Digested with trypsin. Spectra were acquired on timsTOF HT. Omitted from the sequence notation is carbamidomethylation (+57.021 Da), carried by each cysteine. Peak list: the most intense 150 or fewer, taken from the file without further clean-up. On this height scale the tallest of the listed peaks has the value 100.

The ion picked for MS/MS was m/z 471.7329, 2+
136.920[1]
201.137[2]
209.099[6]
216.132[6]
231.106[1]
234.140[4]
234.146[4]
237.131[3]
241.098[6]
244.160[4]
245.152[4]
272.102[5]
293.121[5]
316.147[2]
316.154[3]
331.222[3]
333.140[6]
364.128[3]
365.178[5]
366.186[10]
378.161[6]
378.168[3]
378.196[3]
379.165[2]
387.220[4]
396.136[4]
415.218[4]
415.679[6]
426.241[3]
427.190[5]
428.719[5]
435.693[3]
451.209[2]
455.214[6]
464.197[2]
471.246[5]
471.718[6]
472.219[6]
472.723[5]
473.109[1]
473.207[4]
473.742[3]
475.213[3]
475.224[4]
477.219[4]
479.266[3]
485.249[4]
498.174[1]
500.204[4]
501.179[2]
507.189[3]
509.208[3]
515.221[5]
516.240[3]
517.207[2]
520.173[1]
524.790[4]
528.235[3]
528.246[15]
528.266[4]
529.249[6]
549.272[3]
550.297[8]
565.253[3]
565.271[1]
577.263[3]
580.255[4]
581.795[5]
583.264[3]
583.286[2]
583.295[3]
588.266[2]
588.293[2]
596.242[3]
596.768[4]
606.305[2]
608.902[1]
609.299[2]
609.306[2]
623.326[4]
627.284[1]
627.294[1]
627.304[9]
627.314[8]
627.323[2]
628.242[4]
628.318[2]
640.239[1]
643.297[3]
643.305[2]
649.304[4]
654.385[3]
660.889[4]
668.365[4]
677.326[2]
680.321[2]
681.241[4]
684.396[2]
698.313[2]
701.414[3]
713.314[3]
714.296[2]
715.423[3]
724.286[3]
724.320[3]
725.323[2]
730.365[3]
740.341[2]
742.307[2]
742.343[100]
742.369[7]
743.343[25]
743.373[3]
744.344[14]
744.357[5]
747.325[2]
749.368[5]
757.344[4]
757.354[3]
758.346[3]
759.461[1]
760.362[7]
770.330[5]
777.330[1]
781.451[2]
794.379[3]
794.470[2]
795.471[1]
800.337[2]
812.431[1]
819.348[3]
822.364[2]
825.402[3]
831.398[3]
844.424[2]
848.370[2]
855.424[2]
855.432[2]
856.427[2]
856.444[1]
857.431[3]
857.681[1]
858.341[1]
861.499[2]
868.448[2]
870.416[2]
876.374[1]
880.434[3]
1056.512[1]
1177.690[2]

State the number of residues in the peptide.
Length: 8 residues.

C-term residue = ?
That is lysine (K).

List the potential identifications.
1. SLDVYMSK	high, 99%

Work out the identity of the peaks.
742.34 (y6), 743.34 (y6 M+1), 528.25 (y4), 744.34 (y6 M+2), 627.31 (y5), 216.13 (y2-H2O), 529.25 (y4 M+1), 365.18 (y3), 234.15 (y2), 387.22 (a4), 415.22 (b4), 509.21 (DVYM internal), 724.32 (y6-H2O), 316.15 (b3), 855.42 (y7), 628.32 (y5 M+1), 609.31 (y5-H2O), 725.32 (y6-H2O M+1), 856.43 (y7 M+1)

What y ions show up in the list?
y2, y3, y4, y5, y6 and y7.

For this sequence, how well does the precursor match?
By calculation the m/z is 471.7337, which means an error of -1.7 ppm.

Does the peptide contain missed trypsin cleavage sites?
Zero missed sites.